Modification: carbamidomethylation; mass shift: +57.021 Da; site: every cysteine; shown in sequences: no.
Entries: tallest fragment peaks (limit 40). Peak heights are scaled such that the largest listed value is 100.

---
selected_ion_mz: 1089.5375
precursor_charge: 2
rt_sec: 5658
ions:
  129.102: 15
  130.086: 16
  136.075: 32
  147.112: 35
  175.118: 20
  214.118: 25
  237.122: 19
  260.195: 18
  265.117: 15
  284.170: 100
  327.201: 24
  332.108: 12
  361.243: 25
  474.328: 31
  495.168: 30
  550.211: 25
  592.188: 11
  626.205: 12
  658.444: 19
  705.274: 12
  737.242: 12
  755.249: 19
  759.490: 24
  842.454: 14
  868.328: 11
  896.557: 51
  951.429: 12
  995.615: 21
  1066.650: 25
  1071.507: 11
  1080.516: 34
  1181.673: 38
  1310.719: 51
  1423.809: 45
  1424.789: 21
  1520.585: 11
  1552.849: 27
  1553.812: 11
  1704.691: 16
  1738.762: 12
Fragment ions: 147.112 is y1 +K | 260.195 is y2 +L | 361.243 is y3 +T | 474.328 is y4 +L | 658.444 is y6 +AI | 759.490 is y7 +T | 896.557 is y8 +H | 995.615 is y9 +V | 1066.650 is y10 +A | 1181.673 is y11 +D | 1310.719 is y12 +E | 1423.809 is y13 +L | 1552.849 is y14 +E | 842.454 is y15++ +M | 265.117 is b2 +YT | 495.168 is b4 +DD | 626.205 is b5 +M | 755.249 is b6 +E | 868.328 is b7 +L | 1520.585 is b13 | 129.102 is y1-H2O | 130.086 is y1-NH3 | 737.242 is b6-H2O | 237.122 is a2 | 1080.516 is prec-H2O++ | 332.108 is internal-TDD | 136.075 is Y immonium
ID: YTDDMELEDAVHTAILTLK (high)
Chemical formula: C95H152N22O34S
Share of listed intensity explained: 69%
Backbone bonds with an ion: 15 of 18
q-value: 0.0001
Protein match: Proteasome subunit alpha type (AXG93_3271s1310, A0A176VMP1)
Protein positions: 178-196
Measured neutral mass: 2177.060 Da

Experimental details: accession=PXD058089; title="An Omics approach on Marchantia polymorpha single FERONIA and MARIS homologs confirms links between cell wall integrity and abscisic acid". The sample under study is from Marchantia polymorpha. Sample details: run type: fraction series; material: thallus with rhizoids; pooled conditions: Tak-1, Tak-2, Mpfer-1, Mpmri-1; extract: strong cation exchange fractionation; fraction: SCX fraction 6. enzyme=trypsin. MS/MS on Q Exactive Plus, fragmentation by HCD.